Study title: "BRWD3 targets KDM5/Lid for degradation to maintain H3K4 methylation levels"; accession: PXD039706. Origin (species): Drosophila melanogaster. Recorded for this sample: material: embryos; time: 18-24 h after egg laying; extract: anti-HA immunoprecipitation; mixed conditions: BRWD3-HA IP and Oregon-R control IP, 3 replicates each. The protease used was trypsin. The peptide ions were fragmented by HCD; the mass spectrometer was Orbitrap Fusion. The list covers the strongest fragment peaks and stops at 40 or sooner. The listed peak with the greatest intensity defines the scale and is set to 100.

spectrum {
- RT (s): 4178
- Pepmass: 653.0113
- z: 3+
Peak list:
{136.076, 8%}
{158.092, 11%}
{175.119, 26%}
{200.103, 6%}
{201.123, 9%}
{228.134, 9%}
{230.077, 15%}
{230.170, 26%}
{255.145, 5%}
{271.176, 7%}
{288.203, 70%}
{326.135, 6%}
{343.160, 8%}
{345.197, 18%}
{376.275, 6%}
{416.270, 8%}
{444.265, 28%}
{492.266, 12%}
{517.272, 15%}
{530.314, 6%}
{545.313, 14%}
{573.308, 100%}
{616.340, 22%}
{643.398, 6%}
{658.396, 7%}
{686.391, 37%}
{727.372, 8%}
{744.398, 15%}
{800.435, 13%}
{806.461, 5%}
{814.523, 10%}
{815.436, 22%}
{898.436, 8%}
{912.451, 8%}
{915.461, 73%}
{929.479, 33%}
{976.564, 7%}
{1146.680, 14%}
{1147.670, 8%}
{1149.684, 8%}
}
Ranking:
1. (tmt)-DVEINDLNAQVNDLR [high, 99%]
Theoretical neutral mass: 1956.0115 Da; Matched intensity: 85%; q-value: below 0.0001
Fragment matches: y1-NH3+ (158.092); y1+ (175.119); int(AQ) (200.103); int(IN) (228.134); int(ND) (230.077); intact tag (230.170); y2-NH3+ (271.176); y2+ (288.203); int(IND) (343.160); b1+ (345.197); a2+ (416.270); b2+ (444.265); y4+ (517.272); a3+ (545.313); b3+ (573.308); y5+ (616.340); a4+ (658.396); b4+ (686.391); y6-NH3+ (727.372); y6+ (744.398); b5+ (800.435); y7+ (815.436); b6-NH3+ (898.436); y8-NH3+ (912.451); b6+ (915.461); y8+ (929.479)